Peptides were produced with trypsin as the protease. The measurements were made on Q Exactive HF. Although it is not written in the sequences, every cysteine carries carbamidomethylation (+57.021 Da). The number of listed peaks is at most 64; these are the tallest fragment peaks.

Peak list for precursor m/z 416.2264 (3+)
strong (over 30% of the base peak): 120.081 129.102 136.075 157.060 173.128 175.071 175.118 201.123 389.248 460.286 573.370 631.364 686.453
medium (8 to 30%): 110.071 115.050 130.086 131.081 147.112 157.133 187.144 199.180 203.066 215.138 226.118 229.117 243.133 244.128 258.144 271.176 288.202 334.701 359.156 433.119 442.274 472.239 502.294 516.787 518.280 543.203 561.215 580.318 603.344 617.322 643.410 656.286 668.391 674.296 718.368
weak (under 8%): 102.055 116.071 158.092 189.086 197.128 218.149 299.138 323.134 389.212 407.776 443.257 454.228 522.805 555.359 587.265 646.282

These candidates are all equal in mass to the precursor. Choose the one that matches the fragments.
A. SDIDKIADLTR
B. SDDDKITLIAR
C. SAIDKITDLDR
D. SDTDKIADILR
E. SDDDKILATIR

E.

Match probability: 99%
Fragment ions:
m/z 175.118: y1 +R
m/z 288.202: y2 +I
m/z 389.248: y3 +T
m/z 460.286: y4 +A
m/z 573.370: y5 +L
m/z 686.453: y6 +I
m/z 407.776: y7++ +K
m/z 522.805: y9++ +DD
m/z 580.318: y10++ +D
m/z 203.066: b2 +SD
m/z 433.119: b4 +DD
m/z 561.215: b5 +K
m/z 674.296: b6 +I
m/z 158.092: y1-NH3
m/z 271.176: y2-NH3
m/z 442.274: y4-H2O
m/z 443.257: y4-NH3
m/z 555.359: y5-H2O
m/z 543.203: b5-H2O
m/z 656.286: b6-H2O
m/z 175.071: a2
m/z 187.144: TI-CO internal
m/z 197.128: TI-H2O internal
m/z 215.138: TI internal
m/z 244.128: DK internal
m/z 359.156: DDK internal
m/z 472.239: DDKI internal